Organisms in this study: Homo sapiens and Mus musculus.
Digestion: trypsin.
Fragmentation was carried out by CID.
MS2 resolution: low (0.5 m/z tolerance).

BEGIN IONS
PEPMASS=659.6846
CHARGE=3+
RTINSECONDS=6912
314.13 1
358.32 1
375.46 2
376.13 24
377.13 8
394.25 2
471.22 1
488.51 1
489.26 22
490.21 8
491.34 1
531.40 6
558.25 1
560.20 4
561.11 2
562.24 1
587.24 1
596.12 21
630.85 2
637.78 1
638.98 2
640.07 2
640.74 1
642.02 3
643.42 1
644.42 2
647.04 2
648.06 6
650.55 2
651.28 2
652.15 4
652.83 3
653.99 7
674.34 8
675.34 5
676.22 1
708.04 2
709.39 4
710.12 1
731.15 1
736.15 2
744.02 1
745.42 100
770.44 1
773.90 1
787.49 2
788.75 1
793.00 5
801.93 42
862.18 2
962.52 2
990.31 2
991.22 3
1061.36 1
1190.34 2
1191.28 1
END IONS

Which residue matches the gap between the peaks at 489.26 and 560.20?
The match is alanine (A): gap 70.94, residue mass 71.04.

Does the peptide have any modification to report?
Yes: a TMT 6/10/11-plex tag on the N-terminus and a TMT 6/10/11-plex tag on K14.

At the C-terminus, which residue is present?
K, lysine.

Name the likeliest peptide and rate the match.
[TMT6plex]-EEMDGAQAELNALK[TMT6plex] (confidence 99%)

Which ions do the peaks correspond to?
- 376.13: y1
- 377.13: y1 isotope
- 489.26: y2
- 490.21: y2 isotope
- 531.40: b8++
- 560.20: y3
- 561.11: y3 isotope
- 596.12: b9++
- 652.15: b10++
- 674.34: y4
- 675.34: y4 isotope
- 709.39: b11++
- 745.42: y12++
- 990.31: b7

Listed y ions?
y1, y2, y3, y4 and y12.

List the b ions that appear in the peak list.
b7, b8, b9, b10 and b11.